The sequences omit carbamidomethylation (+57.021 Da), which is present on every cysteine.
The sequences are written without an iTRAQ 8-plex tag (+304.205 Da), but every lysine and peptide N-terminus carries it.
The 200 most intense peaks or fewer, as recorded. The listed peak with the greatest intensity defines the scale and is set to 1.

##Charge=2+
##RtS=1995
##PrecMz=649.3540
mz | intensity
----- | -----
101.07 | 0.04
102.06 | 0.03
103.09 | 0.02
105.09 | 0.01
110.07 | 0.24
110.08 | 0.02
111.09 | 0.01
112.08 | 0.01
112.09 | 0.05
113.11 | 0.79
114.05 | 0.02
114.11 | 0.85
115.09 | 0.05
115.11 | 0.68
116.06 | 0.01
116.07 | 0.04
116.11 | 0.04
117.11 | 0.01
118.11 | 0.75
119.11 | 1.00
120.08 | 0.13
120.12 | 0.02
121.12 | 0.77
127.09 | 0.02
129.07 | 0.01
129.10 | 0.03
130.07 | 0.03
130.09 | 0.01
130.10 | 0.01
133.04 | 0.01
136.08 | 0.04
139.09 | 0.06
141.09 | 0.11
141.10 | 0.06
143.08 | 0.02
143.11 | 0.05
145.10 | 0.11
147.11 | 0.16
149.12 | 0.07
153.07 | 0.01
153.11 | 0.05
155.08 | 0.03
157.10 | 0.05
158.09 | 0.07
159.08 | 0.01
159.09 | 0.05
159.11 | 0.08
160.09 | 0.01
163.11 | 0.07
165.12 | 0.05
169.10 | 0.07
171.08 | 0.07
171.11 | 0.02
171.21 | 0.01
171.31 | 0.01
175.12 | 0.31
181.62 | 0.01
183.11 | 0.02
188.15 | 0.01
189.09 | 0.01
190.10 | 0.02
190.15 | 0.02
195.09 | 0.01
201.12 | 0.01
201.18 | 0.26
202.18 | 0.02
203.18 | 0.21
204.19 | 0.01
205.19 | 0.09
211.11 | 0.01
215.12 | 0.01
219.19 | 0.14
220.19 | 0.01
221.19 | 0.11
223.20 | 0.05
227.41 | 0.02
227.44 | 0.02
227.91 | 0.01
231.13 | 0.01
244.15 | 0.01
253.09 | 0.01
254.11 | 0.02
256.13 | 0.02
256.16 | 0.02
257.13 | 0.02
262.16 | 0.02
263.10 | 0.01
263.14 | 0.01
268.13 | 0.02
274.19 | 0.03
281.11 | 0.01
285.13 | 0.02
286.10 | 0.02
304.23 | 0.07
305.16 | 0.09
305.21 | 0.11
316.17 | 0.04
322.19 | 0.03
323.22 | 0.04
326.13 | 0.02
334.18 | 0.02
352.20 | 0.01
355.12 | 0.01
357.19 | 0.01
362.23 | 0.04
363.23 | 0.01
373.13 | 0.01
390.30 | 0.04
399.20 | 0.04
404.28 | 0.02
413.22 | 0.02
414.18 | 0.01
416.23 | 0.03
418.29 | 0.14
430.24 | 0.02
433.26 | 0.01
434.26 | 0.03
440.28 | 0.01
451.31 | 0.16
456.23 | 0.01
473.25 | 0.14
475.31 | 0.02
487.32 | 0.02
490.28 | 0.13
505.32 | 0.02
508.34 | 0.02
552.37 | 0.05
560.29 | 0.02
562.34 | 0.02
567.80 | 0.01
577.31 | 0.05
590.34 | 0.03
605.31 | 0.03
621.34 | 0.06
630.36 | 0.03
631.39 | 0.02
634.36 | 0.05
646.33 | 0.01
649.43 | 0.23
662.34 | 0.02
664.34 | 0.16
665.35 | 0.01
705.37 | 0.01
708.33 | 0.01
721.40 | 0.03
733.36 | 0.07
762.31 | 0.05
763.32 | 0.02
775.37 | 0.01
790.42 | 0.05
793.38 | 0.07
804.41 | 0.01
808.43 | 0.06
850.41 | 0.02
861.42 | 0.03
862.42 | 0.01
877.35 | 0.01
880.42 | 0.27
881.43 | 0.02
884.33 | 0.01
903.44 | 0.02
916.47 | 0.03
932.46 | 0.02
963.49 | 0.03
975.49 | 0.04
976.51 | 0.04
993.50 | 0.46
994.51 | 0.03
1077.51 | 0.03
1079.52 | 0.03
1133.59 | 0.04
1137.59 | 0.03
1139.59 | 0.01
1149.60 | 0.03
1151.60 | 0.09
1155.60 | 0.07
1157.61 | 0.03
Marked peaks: 102.06 is imm(E), 112.09 is imm(R-NH3), 113.11 is tag reporter, 114.11 is tag reporter, 115.11 is tag reporter, 116.11 is tag reporter, 117.11 is tag reporter, 118.11 is tag reporter, 119.11 is tag reporter, 120.12 is tag reporter, 121.12 is tag reporter, 158.09 is y1-NH3, 175.12 is y1, 256.13 is internal SPA, 305.16 is y2-NH3, 305.21 is whole tag, 322.19 is y2, 390.30 is a1, 418.29 is b1, 473.25 is y4-NH3, 487.32 is b2-H2O, 490.28 is y4, 505.32 is b2, 560.29 is y5-NH3, 577.31 is y5, 634.36 is b3, 646.33 is y6-H2O, 664.34 is y6, 665.35 is y6 iso1, 721.40 is b4, 775.37 is y7-H2O, 790.42 is b5-H2O, 793.38 is y7, 808.43 is b5, 880.42 is y8, 976.51 is b7
Ranking:
1. LSESSPAFR (secure, 99%)
Modified residues: only the fixed ones; Chemical formula: C50[13C]7H92N15[15N]O18; Precursor error: -3.6 ppm; Share of listed intensity explained: 54%; Cleavages seen: 7 of 8; Protein match: tRNA (guanine(26)-N(2))-dimethyltransferase (TRMT1, A0A452EH74); Residues: 516-524; Residues the ladder does not order: P6-A7

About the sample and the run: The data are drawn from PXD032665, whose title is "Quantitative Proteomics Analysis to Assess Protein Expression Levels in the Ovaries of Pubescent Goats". The sample material stems from Capra hircus. The peptides result from digestion with trypsin. The data come from Q Exactive HF.